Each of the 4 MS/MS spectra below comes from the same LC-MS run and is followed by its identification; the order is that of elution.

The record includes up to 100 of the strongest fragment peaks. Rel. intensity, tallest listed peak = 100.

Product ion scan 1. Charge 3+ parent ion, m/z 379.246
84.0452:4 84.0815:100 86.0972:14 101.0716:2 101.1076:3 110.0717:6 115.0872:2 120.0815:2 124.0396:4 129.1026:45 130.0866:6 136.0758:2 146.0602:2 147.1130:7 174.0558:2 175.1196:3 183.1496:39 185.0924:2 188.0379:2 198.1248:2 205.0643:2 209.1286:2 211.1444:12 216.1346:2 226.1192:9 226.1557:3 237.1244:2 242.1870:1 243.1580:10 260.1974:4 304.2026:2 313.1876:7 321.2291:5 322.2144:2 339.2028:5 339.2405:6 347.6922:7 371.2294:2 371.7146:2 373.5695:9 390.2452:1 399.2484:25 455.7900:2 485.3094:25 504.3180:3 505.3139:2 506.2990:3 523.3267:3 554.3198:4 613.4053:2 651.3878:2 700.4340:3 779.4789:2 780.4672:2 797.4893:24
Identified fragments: 147.1130 is y1 +K | 260.1974 is y2 +L | 485.3094 is y4 +PQ | 243.1580 is y4(2+) | 613.4053 is y5 +K | 700.4340 is y6 +S | 797.4893 is y7 +P | 399.2484 is y7(2+) | 455.7900 is y8(2+) +I | 504.3180 is y9(2+) +P | 226.1557 is b2 +KP | 339.2405 is b3 +I | 523.3267 is b5 +PS | 129.1026 is y1-18 | 130.0866 is y1-17 | 242.1870 is y2-18 | 371.2294 is y3-17 | 779.4789 is y7-18 | 780.4672 is y7-17 | 390.2452 is y7-18(2+) | 209.1286 is b2-17 | 321.2291 is b3-18 | 322.2144 is b3-17 | 505.3139 is b5-18 | 506.2990 is b5-17 | 101.1076 is a1 | 373.5695 is parent-17(3+) | 313.1876 is int(PSK) | 339.2028 is int(PQL) | 651.3878 is int(PSKPQL) | 84.0452 is immonium Q-17 | 84.0815 is immonium K-17 | 86.0972 is immonium L/I | 101.0716 is immonium Q
Peptide: KPIPSKPQLK
Match confidence: high, 99%
Molecular formula: C53H94N14O13
Protein match: Msx2-interacting protein (SPEN, Q96T58)
Protein's organism: Homo sapiens
Measured neutral mass: 1134.716 Da
Residues whose order the peaks leave open: P7-Q8

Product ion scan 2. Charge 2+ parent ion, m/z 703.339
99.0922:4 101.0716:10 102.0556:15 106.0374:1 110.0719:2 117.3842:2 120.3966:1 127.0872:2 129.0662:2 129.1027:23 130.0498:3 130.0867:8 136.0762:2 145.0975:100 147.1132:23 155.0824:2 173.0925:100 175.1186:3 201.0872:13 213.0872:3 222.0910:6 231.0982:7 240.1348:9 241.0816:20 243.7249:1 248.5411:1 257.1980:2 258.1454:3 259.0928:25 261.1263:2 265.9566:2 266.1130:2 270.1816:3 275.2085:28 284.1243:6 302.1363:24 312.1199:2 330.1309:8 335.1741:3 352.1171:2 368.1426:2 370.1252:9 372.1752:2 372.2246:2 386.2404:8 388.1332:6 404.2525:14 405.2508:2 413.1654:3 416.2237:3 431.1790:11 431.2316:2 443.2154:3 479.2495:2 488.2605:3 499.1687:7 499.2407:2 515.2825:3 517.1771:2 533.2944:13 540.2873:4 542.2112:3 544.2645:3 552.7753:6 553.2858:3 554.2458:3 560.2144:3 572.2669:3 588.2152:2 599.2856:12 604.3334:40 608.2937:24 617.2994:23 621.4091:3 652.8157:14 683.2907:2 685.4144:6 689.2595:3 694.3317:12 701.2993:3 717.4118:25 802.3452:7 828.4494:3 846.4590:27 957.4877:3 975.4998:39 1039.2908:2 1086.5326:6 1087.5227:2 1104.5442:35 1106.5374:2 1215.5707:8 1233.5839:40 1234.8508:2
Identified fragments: 147.1132 is y1 +K | 275.2085 is y2 +K | 404.2525 is y3 +E | 533.2944 is y4 +E | 604.3334 is y5 +A | 717.4118 is y6 +L | 846.4590 is y7 +E | 975.4998 is y8 +E | 488.2605 is y8(2+) | 1104.5442 is y9 +E | 552.7753 is y9(2+) | 1233.5839 is y10 +E | 617.2994 is y10(2+) | 652.8157 is y11(2+) +A | 173.0925 is b2 +TA | 302.1363 is b3 +E | 431.1790 is b4 +E | 560.2144 is b5 +E | 689.2595 is b6 +E | 802.3452 is b7 +L | 129.1027 is y1-18 | 130.0867 is y1-17 | 257.1980 is y2-18 | 386.2404 is y3-18 | 515.2825 is y4-18 | 828.4494 is y7-18 | 957.4877 is y8-18 | 479.2495 is y8-18(2+) | 1086.5326 is y9-18 | 1087.5227 is y9-17 | 544.2645 is y9-17(2+) | 1215.5707 is y10-18 | 608.2937 is y10-18(2+) | 155.0824 is b2-18 | 284.1243 is b3-18 | 413.1654 is b4-18 | 542.2112 is b5-18 | 145.0975 is a2 | 694.3317 is parent-18(2+) | 201.0872 is int(AE) | 231.0982 is int(EE-28) | 240.1348 is int(EK-18) | 241.0816 is int(EE-18) | 258.1454 is int(EK) | 259.0928 is int(EE) | 312.1199 is int(AEE-18) | 330.1309 is int(AEE) | 370.1252 is int(EEE-18) | 372.1752 is int(EEL) | 388.1332 is int(EEE) | 443.2154 is int(EELA) | 517.1771 is int(EEEE) | 102.0556 is immonium E
Peptide: TAEEEELAEEKK
Match confidence: high, 99%
Molecular formula: C58H96N14O26
Protein match: Nucleolar protein 8 (NOL8, Q76FK4)
Protein's organism: Homo sapiens
Measured neutral mass: 1404.663 Da
Residues whose order the peaks leave open: none

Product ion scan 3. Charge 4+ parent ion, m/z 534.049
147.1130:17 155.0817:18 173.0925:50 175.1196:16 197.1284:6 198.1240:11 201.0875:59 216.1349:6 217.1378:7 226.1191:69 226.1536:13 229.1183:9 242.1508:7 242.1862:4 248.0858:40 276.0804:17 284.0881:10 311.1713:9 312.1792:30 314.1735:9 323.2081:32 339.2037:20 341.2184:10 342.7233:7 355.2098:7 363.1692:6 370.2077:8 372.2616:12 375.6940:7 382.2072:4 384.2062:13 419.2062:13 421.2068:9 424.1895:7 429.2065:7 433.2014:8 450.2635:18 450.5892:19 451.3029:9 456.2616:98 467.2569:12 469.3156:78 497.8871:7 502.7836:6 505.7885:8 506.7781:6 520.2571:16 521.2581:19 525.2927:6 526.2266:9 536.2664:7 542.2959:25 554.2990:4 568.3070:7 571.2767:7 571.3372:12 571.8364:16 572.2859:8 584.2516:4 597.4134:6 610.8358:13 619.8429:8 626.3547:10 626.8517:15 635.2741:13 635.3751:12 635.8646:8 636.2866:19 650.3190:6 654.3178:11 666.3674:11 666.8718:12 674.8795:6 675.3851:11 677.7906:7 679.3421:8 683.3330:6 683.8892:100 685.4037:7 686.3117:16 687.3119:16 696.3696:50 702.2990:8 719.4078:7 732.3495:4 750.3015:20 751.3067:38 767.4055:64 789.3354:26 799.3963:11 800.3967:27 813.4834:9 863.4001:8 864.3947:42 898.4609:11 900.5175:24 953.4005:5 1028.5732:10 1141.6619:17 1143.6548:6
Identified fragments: 147.1130 is y1 +K | 372.2616 is y3 +PK | 469.3156 is y4 +P | 597.4134 is y5 +K | 342.7233 is y6(2+) +S | 813.4834 is y7 +E | 900.5175 is y8 +S | 1028.5732 is y9 +Q | 1141.6619 is y10 +L | 571.3372 is y10(2+) | 683.8892 is y12(2+) +PQ | 456.2616 is y12(3+) | 719.4078 is y13(2+) +A | 242.1862 is b2 +LK | 542.2959 is b5 +GQD | 696.3696 is b7 +PG | 767.4055 is b8 +A | 384.2062 is b8(2+) | 451.3029 is y4-18 | 505.7885 is y9-18(2+) | 626.3547 is y11-18(2+) | 626.8517 is y11-17(2+) | 674.8795 is y12-18(2+) | 311.1713 is b6-18(2+) | 679.3421 is b7-17 | 375.6940 is b8-17(2+) | 226.1191 is int(PGA) | 323.2081 is int(KPP) | 339.2037 is int(PQL) | 370.2077 is int(QLQ) | 429.2065 is int(KGQD) | 683.3330 is int(PQLQSE) | 571.8364 is y10(2+) iso1
Peptide: LKGQDPGAPQLQSESKPPKK
Match confidence: high, 99%
Molecular formula: C93H157N27O30
Protein match: G patch domain-containing protein 4 (GPATCH4, Q5T3I0)
Protein's organism: Homo sapiens
Measured neutral mass: 2132.167 Da
Residues whose order the peaks leave open: L1-K2, G3-D5, P6-G7, P9-Q10, P18-K19

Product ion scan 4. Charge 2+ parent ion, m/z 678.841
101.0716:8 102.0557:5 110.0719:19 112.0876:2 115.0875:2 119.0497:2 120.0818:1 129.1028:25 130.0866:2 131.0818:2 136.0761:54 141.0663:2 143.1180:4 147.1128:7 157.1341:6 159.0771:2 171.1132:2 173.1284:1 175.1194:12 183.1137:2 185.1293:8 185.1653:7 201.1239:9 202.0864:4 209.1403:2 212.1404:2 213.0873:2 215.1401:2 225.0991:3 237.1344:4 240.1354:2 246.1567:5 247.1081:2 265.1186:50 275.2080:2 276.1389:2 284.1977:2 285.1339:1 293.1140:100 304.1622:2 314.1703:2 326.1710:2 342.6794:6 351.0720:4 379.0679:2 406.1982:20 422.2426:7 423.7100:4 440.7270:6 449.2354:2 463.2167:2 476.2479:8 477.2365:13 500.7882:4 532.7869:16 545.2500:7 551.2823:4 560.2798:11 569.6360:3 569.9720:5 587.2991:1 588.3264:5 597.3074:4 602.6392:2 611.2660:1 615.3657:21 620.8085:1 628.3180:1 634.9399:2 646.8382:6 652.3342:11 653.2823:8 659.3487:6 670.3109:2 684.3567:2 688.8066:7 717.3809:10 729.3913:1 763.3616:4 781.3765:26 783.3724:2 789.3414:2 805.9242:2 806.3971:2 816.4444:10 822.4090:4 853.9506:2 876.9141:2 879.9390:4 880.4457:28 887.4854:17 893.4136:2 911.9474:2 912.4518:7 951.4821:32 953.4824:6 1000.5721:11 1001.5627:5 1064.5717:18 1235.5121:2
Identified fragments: 147.1128 is y1 +K | 275.2080 is y2 +K | 422.2426 is y3 +M(ox) | 551.2823 is y4 +E | 652.3342 is y5 +T | 781.3765 is y6 +E | 880.4457 is y7 +V | 440.7270 is y7(2+) | 951.4821 is y8 +A | 476.2479 is y8(2+) | 1064.5717 is y9 +I | 532.7869 is y9(2+) | 597.3074 is y10(2+) +E | 293.1140 is b2 +YE | 406.1982 is b3 +I | 477.2365 is b4 +A | 806.3971 is b7 +VET | 129.1028 is y1-18 | 130.0866 is y1-17 | 717.3809 is y6-64 | 763.3616 is y6-18 | 816.4444 is y7-64 | 887.4854 is y8-64 | 1000.5721 is y9-64 | 500.7882 is y9-64(2+) | 265.1186 is a2 | 646.8382 is parent-64(2+) | 143.1180 is int(AV-28) | 157.1341 is int(IA-28) | 171.1132 is int(AV) | 185.1293 is int(IA) | 276.1389 is int(M(ox)K) | 284.1977 is int(IAV) | 314.1703 is int(EIA) | 102.0557 is immonium E | 136.0761 is immonium Y
Peptide: YEIAVETEM(ox)KK
Match confidence: high, 99%
Molecular formula: C59H97N13O21S
Protein match: Replication factor C subunit 1 (RFC1, P35251)
Protein's organism: Homo sapiens
Measured neutral mass: 1355.667 Da
Residues whose order the peaks leave open: none

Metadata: organism=Homo sapiens. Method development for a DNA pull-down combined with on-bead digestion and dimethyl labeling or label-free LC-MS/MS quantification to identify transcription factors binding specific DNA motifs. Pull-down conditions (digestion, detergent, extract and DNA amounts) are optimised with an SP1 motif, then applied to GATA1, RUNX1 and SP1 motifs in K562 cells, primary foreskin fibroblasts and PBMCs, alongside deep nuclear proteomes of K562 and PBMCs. Experimental condition: treatment: SP1 motif DNA; method: label-free; digestion: trypsin and LysC. Digested with trypsin. For these spectra the fragmentation method was HCD.